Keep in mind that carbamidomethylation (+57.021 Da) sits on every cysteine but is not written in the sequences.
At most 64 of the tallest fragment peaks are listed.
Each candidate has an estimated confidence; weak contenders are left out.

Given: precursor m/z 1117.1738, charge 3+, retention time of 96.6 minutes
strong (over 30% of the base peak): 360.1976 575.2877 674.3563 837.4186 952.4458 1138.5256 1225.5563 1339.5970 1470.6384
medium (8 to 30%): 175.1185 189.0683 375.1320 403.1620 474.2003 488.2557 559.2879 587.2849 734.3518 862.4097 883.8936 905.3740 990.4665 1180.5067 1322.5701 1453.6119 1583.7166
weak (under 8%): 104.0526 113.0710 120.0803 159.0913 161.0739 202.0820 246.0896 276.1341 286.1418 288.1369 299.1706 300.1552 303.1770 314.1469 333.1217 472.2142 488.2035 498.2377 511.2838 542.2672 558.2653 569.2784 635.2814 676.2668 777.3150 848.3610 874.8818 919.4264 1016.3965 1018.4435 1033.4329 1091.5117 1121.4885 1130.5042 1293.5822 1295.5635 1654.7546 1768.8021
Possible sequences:
1. GMVDALFQGATGM(ox)GTQNAIMNSWDYVSQGQR (confident, 99%)
PTMs: oxidation on M13
Elemental formula: C141H217N41O48S3
Calculated monoisotopic mass: 3348.4962 Da
Precursor error: +1.0 ppm
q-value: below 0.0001
Peak annotations: 575.2877 [y5], 1470.6384 [y12], 952.4458 [y8], 1339.5970 [y11], 837.4186 [y7], 360.1976 [y3], 1138.5256 [y9], 674.3563 [y6], 1225.5563 [y10], 587.2849 [b6], 175.1185 [y1], 474.2003 [b5], 734.3518 [b7], 1583.7166 [y13], 189.0683 [b2], 488.2557 [y4], 1453.6119 [y12-17], 862.4097 [b8], 990.4665 [b10], 1322.5701 [y11-17], 559.2879 [a6], 403.1620 [b4], 1091.5117 [b11], 303.1770 [y2], 300.1552 [internal DAL], 120.0803 [immonium F], 161.0739 [a2], 1768.8021 [y15], 569.2784 [b6-18], 919.4264 [b9], 104.0526 [immonium M], 1654.7546 [y14], 333.1217 [internal MNS], 1121.4885 [y9-17], 558.2653 [y5-17], 276.1341 [internal FQ], 288.1369 [b3], 246.0896 [internal MN], 159.0913 [immonium W], 1295.5635 [b13], 299.1706 [internal NAI], 202.0820 [internal NS], 314.1469 [internal QNA]

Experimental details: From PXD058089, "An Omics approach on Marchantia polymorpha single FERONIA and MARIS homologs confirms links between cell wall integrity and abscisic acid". Sampled organism(s): Marchantia polymorpha. Conditions of this sample: run type: fraction series; material: thallus with rhizoids; pooled conditions: Tak-1, Tak-2, Mpfer-1, Mpmri-1; extract: strong cation exchange fractionation; fraction: SCX fraction 8. Proteins were digested with trypsin. The mass spectrometer used was Q Exactive Plus, with HCD as the fragmentation method.